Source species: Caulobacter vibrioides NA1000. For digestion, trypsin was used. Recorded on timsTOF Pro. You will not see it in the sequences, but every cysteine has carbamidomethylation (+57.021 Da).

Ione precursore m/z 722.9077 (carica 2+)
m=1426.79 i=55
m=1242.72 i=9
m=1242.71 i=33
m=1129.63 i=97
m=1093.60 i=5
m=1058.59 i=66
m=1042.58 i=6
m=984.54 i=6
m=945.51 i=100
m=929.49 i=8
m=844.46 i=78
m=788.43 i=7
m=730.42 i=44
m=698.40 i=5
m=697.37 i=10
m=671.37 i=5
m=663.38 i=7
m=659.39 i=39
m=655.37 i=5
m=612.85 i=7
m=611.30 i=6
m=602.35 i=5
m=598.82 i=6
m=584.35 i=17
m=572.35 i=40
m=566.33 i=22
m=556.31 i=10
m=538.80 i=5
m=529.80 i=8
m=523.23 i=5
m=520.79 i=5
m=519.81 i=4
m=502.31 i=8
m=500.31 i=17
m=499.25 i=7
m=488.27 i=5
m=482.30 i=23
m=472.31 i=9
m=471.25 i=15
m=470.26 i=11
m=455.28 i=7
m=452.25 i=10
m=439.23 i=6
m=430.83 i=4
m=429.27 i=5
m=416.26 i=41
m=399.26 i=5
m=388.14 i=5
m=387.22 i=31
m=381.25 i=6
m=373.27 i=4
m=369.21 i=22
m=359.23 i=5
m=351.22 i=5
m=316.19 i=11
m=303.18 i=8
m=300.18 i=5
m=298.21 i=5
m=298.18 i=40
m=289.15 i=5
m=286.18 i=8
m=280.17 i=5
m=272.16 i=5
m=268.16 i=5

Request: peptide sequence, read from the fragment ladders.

From precursor m/z 722.9077 and charge 2+, the neutral mass comes to 1443.801 Da.

y series | from C-terminus | start H2O + H+ (19.018):
y2 303.18: +284.16 = a gap that may be Q + R (this step gives no order)
y3 416.26: +113.08 = L/I
y(n) 572.35: +156.09 = a gap that may be R, or G + V (this step gives no order)
y(n) 659.39: +87.04 = S
y(n) 730.42: +71.03 = A
y(n) 844.46: +114.04 = N
y(n) 945.51: +101.05 = T
y(n) 1058.59: +113.08 = L/I
y(n) 1129.63: +71.04 = A
y(n) 1242.71: +113.08 = L/I
Remainder from the last y ion to MH+: 202.10 = perhaps T + T

From the N-terminus, the b series, with one proton (1.007) as its origin:
b(n) 316.19: +315.18 = an open gap
b(n) 387.22: +71.03 = A
b(n) 500.31: +113.09 = L/I

These steps get as far as {202.10}LALTNAS{156.09}L{284.16}, leaving the gaps open. I and L are not distinguished.

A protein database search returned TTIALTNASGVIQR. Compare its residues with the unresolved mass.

- TT: calculated 202.095, observed 202.10
- GV: calculated 156.090, observed 156.09
- QR: calculated 284.160, observed 284.16
The whole peptide comes to 1443.805 Da, against 1443.801 measured.

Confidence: 99%
Assigned peaks: 298.18 b3-H2O | 298.21 int(IAL) | 303.18 y2 | 316.19 b3 | 369.21 b4-H2O | 387.22 b4 | 399.26 int(TIAL) | 416.26 y3 | 472.31 a5 | 482.30 b5-H2O | 500.31 b5 | 520.79 y10-H2O 2+ | 529.80 y10 2+ | 556.31 y11-H2O 2+ | 572.35 y5 | 612.85 y12-H2O 2+ | 659.39 y6 | 663.38 y13-H2O 2+ | 730.42 y7 | 844.46 y8 | 945.51 y9 | 1058.59 y10 | 1129.63 y11 | 1242.71 y12